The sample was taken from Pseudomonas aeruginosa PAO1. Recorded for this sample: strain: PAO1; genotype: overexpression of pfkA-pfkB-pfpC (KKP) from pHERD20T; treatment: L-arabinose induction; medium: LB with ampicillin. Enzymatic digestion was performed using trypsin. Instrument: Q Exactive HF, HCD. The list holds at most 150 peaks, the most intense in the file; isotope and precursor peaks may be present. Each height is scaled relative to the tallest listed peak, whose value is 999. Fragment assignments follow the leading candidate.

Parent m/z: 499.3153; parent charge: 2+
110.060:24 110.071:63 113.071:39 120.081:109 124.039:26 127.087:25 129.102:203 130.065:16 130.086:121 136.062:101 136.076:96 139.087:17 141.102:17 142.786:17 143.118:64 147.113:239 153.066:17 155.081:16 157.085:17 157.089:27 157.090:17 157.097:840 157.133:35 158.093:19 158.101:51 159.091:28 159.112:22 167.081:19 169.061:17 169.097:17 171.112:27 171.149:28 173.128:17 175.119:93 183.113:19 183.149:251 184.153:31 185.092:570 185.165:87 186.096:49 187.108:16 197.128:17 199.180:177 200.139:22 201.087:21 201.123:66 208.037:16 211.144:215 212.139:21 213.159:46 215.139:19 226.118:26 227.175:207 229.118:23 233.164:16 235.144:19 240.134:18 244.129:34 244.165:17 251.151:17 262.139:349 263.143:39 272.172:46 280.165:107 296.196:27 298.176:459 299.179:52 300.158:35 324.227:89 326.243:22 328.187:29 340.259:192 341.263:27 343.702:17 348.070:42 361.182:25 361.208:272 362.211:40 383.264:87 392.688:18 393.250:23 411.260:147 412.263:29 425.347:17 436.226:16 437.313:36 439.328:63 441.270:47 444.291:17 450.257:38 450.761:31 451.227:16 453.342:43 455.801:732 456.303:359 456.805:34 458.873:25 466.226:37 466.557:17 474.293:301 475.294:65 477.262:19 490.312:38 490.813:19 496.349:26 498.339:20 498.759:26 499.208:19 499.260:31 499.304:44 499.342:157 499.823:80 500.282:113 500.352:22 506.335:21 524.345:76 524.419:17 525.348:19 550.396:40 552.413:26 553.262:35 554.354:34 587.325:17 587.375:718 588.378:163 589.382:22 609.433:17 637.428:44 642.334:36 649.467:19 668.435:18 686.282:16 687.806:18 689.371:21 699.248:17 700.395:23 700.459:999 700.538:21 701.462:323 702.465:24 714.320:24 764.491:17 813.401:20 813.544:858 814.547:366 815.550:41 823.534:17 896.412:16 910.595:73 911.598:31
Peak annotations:
- y1-H2O, 129.102
- y1-NH3, 130.086
- y1, 147.113
- a2, 157.097
- a2 13C, 158.101
- b2-H2O, 167.081
- internal-PL-CO, 183.149
- internal-PL-CO 13C, 184.153
- b2, 185.092
- internal-LV-CO, 185.165
- b2 13C, 186.096
- internal-LL-CO, 199.180
- internal-PL, 211.144
- internal-LV, 213.159
- internal-LL, 227.175
- y2-H2O, 244.129
- y2, 262.139
- y2 13C, 263.143
- b3-H2O, 280.165
- b3, 298.176
- b3 13C, 299.179
- internal-PLL, 324.227
- internal-LLV, 326.243
- internal-LVD, 328.187
- internal-LLL, 340.259
- internal-LLL 13C, 341.263
- y3, 361.208
- y3 13C, 362.211
- a4, 383.264
- b4-H2O, 393.250
- b4, 411.260
- b4 13C, 412.263
- internal-PLLL, 437.313
- internal-LLLV, 439.328
- internal-LLVD, 441.270
- internal-LLLL, 453.342
- y8++, 455.801
- y8++ 13C, 456.303
- y8++ 13C2, 456.805
- y4, 474.293
- y4 13C, 475.294
- prec-H2O++, 490.312
- prec-H2O++ 13C, 490.813
- a5, 496.349
- b5-H2O, 506.335
- b5, 524.345
- b5 13C, 525.348
- internal-PLLLL, 550.396
- y5, 587.375
- y5 13C, 588.378
- y5 13C2, 589.382
- a6, 609.433
- b6, 637.428
- internal-PLLLLV, 649.467
- y6, 700.459
- y6 13C, 701.462
- y6 13C2, 702.465
- y7, 813.544
- y7 13C, 814.547
- y7 13C2, 815.550
- y8, 910.595
- y8 13C, 911.598
Top candidate: SPLLLLVDK
ID confidence: 99%
Other contenders: none in contention
Chemical formula: C47H84N10O13 | Share of listed intensity explained: 80% | Bond coverage: 8 of 8 | From protein: Chaperonin GroEL (groEL, P30718) | Residues: 217-225 | Protein's organism: Pseudomonas aeruginosa | Cleavage: one end was not made by the enzyme | Order not fixed by the main ion series: none